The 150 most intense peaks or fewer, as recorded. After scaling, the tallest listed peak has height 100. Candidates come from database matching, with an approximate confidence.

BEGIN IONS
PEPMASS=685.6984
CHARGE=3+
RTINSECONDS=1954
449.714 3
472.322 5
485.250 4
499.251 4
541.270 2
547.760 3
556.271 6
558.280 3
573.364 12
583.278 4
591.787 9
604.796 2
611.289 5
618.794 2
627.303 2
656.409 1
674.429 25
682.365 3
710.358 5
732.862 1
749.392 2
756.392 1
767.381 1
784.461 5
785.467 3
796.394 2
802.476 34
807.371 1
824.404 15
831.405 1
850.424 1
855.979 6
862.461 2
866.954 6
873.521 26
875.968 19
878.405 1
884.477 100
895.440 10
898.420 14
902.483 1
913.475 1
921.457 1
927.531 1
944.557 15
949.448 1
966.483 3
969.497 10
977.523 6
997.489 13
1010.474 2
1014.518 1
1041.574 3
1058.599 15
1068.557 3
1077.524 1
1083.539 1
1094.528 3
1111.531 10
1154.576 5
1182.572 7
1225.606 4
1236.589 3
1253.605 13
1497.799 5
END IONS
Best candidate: TWGGRPENVNAAQTTLLAR [0.99]
Modifications: none
Molecular formula: C88H143N29O28
Calculated mass: 2054.0657 Da
Precursor error: +3.7 ppm
Matched intensity: 81%
Protein: Fructose-bisphosphate aldolase 2, chloroplastic (FBA2, Q944G9)
Residues: 348-366
Organism: Arabidopsis thaliana
Residues whose order the peaks leave open: G4-R5, P6-N8, L16-R19
Fragment matches:
449.714 → b8++
472.322 → y4+
499.251 → b9++
547.760 → b10-NH3++
556.271 → b10++
558.280 → b5+
583.278 → b11-NH3++
591.787 → b11++
618.794 → b12-NH3++
627.303 → b12++
656.409 → y6-H2O+
674.429 → y6+
732.862 → b14-H2O++
784.461 → y7-H2O+
785.467 → y7-H2O+ 13C
802.476 → y7+
855.979 → y16++
873.521 → y8+
875.968 → y17-NH3++
884.477 → y17++
898.420 → b8+
927.531 → y9-NH3+
944.557 → y9+
969.497 → a9+
977.523 → y18++
997.489 → b9+
1041.574 → y10-NH3+
1058.599 → y10+
1083.539 → a10+
1111.531 → b10+
1154.576 → a11+
1182.572 → b11+
1225.606 → a12+
1236.589 → b12-NH3+
1253.605 → b12+
1497.799 → y14+

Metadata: Source organism: Arabidopsis thaliana. Experimental condition: strain: Col-0; time: 2.5 weeks growth; medium: soil, 16 hour photoperiod. Enzymatic digestion was performed using trypsin. Mass spectrometer used: Q Exactive.